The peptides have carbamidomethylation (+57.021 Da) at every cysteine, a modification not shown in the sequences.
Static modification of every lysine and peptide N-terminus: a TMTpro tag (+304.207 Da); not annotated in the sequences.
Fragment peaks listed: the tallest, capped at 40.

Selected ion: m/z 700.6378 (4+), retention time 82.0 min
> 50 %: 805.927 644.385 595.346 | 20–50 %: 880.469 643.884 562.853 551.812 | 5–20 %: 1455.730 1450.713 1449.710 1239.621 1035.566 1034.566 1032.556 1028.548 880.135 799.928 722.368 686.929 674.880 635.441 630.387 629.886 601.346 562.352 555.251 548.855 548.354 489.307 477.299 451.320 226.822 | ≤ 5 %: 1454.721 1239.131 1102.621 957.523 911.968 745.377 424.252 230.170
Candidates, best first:
- DREGIVQVFFDPDRADALK, probable
PTMs: only the fixed ones
Chemical formula: C113[13C]14H201N29[15N]4O37
Calculated mass: 2798.5212 Da
Precursor error: +0.3 ppm
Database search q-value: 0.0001
Stretches of unproven order: D1-Q7, F10-D11, P12-D13, R14-D16, A17-L18
Explained peaks:
  451.320 y1
  489.307 y6^2+
  551.812 b7^2+
  555.251 int. PDRAD
  595.346 y8^2+
  601.346 b8^2+
  635.441 y3
  674.880 b9^2+
  722.368 b16^3+
  745.377 b4-NH3
  799.928 y11^2+
  805.927 b11^2+
  911.968 b13^2+
  957.523 b6-NH3
  1102.621 b7

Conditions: The peptides come from proteins digested with trypsin. Analysis was carried out on Orbitrap Fusion Lumos.